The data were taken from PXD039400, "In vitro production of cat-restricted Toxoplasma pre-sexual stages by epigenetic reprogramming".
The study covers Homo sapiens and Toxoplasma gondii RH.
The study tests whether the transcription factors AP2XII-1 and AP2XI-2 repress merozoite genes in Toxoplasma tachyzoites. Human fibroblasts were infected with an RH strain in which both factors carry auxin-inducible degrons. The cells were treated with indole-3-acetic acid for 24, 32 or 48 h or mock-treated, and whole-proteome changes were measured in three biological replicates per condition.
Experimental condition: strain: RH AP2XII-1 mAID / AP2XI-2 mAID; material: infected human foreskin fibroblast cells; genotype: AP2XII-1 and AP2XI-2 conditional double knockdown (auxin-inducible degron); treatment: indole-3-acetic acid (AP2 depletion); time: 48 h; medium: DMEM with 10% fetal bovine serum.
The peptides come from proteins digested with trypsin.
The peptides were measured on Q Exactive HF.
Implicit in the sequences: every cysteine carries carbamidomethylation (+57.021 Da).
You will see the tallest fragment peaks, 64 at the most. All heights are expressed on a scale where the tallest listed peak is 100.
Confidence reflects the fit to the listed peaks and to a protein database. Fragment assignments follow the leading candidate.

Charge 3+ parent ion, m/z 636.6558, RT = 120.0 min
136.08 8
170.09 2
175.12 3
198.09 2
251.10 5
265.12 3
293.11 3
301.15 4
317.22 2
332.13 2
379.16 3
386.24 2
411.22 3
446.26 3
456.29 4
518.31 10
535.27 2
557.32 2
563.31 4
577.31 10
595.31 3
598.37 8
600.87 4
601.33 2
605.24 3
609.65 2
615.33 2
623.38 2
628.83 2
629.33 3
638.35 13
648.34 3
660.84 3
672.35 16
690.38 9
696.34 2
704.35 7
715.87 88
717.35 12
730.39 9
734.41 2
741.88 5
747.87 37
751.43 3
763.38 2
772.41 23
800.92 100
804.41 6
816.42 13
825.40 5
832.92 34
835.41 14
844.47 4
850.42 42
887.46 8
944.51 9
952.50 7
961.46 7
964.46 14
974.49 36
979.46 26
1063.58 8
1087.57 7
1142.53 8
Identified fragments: {"175.12": "y(1)", "301.15": "b(4)", "518.31": "y(4)", "563.31": "y(10)-CH4SO(2+)", "595.31": "y(10)(2+)", "615.33": "y(5)-H2O", "628.83": "y(11)-CH4SO(2+)", "660.84": "y(11)(2+)", "672.35": "y(12)-CH4SO(2+)", "704.35": "y(12)(2+)", "715.87": "y(13)-CH4SO(2+)", "730.39": "y(6)", "747.87": "y(13)(2+)", "772.41": "y(14)-CH4SO(2+)", "800.92": "y(15)-CH4SO(2+)", "804.41": "y(14)(2+)", "832.92": "y(15)(2+)"}
Peptide call: SGVGISSMGVM[+15.9949]RPDLVMR (favoured); else SGVGISSM[+15.9949]GVMRPDLVMR (outside chance)
Precursor neutral mass: 1906.946 Da
Probable co-eluting peptide: GAYECLMEAVK (2+, m/z 635.80): y(3) 317.22, y(4) 446.26, y(5) 577.31, y(6) 690.38, y(7) 850.42, y(8) 979.46, y(9) 1142.53